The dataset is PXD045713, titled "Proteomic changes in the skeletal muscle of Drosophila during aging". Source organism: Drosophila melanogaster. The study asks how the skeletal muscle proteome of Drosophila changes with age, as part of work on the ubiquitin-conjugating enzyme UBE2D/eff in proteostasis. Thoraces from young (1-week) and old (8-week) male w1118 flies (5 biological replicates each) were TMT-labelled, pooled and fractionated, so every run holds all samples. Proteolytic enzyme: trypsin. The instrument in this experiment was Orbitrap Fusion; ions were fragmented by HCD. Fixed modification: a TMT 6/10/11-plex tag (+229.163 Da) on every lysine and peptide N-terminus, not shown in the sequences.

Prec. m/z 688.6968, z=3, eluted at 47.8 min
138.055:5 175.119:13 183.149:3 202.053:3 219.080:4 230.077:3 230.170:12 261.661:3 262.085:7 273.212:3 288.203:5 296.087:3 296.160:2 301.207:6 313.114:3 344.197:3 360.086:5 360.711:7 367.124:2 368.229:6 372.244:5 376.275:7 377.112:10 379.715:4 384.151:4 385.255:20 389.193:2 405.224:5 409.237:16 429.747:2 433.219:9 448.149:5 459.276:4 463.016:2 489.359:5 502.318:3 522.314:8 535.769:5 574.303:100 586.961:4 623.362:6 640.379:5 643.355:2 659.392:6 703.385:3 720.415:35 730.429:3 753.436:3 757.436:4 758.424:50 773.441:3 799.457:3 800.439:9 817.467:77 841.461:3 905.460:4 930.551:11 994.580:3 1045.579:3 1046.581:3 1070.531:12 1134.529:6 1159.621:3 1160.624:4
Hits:
* AASDIAM[+15.9949]NDLPPTHPIR (99%)
PTMs: oxidation on M7
Monoisotopic mass: 2063.0673 Da
Precursor mass error: +0.6 ppm
Intensity explained: 84%
Cleavages seen: 15 of 16
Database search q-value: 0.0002
Observed mass: 2063.069 Da
Peak annotations: 175.119 [y1], 219.080 [int(AM[+15.9949])], 230.077 [int(ND)], 230.170 [tag ion], 261.661 [y4²⁺], 262.085 [int(M[+15.9949]N)], 273.212 [a1], 288.203 [y2], 296.160 [int(PPT)], 301.207 [b1], 360.711 [y6²⁺], 368.229 [y3-NH3], 372.244 [b2], 377.112 [int(M[+15.9949]ND)], 385.255 [y3], 409.237 [y7²⁺], 433.219 [int(PPTH)], 448.149 [int(AM[+15.9949]ND)], 459.276 [b3], 522.314 [y4], 574.303 [b4], 623.362 [y5], 643.355 [int(PPTHPI)], 703.385 [y6-NH3], 720.415 [y6], 730.429 [a6], 758.424 [b6], 799.457 [y7-H2O], 800.439 [y7-NH3], 817.467 [y7], 841.461 [b7-CH4SO], 905.460 [b7], 930.551 [y8], 1045.579 [y9], 1046.581 [y9+i], 1070.531 [b9-CH4SO], 1134.529 [b9], 1159.621 [y10], 1160.624 [y10+i]